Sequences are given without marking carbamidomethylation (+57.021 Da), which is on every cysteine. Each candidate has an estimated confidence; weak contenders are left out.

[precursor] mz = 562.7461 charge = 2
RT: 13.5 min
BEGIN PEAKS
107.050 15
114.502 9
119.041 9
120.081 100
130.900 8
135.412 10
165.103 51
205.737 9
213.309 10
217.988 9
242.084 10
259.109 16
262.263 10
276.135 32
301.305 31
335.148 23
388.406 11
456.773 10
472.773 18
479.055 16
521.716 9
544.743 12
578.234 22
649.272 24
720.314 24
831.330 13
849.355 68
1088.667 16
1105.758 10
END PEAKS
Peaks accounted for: {"120.081": "imm F", "259.109": "b2-NH3", "276.135": "b2", "335.148": "y2", "578.234": "y4", "649.272": "y5", "720.314": "y6", "831.330": "y7-H2O", "849.355": "y7"}
Assignment: FQEAANECR
Reliability: almost certain, 99%
Mods: only the fixed ones
Calculated monoisotopic mass: 1123.4717 Da
Precursor mass error: +5.3 ppm
Share of listed intensity explained: 53%
Bonds covered: 5 of 8
Protein: Aggrecan core protein (ACAN, P16112)
Measured neutral mass: 1123.478 Da
Residues the ladder does not order: F1-Q2, N6-E7, C8-R9

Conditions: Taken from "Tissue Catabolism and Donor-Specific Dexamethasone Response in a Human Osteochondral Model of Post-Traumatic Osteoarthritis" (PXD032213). Derived from Homo sapiens. Pooled culture medium (50 µL) and cartilage tissue digested with trypsin; nanoLC (EASY-nLC 1000, PepMap C18 25 cm) coupled to Q Exactive HF-X, DDA, label-free top-3 peptide quantification in Proteome Discoverer. Sample conditions: material: articular cartilage; clinical group: normal (Collins grade 0-1); treatment: no treatment; time: 21 days culture; medium: low-glucose phenol red-free DMEM. Protein digestion was performed with trypsin. MS2 spectra: HCD, acquired on Q Exactive HF-X.